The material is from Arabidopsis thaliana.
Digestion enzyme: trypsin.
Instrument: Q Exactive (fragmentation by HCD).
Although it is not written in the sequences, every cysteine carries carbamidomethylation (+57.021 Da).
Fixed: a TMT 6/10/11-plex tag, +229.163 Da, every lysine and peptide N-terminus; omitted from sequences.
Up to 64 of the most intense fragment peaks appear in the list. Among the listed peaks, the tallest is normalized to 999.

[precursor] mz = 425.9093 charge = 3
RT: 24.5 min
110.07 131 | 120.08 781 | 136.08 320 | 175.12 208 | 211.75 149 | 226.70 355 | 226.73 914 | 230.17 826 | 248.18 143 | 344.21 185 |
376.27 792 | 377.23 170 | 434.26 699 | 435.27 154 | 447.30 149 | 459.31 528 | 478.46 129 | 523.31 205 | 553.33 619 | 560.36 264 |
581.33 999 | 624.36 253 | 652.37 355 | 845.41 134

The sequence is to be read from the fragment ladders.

Given a precursor m/z of 425.9093 and a charge of 3+, the neutral mass equals 1274.706 Da.

The y ions, taken from the C-terminus, build up from water plus a proton (19.018):
y1 376.27: +357.25 = K(+229.16)
y2 523.31: +147.04 = M(+15.99)
y3 624.36: +101.05 = T
What is left from the last y ion to MH+: 651.35 = a gap of unknown composition

b ions, from the N-terminus, starting at a proton (1.007):
b1 377.23: +376.22 = F with the terminal +229.16
b2 434.26: +57.03 = G
b3 581.33: +147.07 = F
b4 652.37: +71.04 = A
Remaining mass between the last b ion and MH+ - H2O: 605.33 = a gap of unknown composition

FGFATM[+15.9949]K, calculated mass 1274.710 Da, is the peptide that was matched.

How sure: high, 99%
Ions assigned:
120.08,F immonium
230.17,cleaved tag
376.27,y1+
377.23,b1+
434.26,b2+
435.27,b2+ 13C
459.31,y2-CH4SO+
523.31,y2+
553.33,a3+
560.36,y3-CH4SO+
581.33,b3+
624.36,y3+
652.37,b4+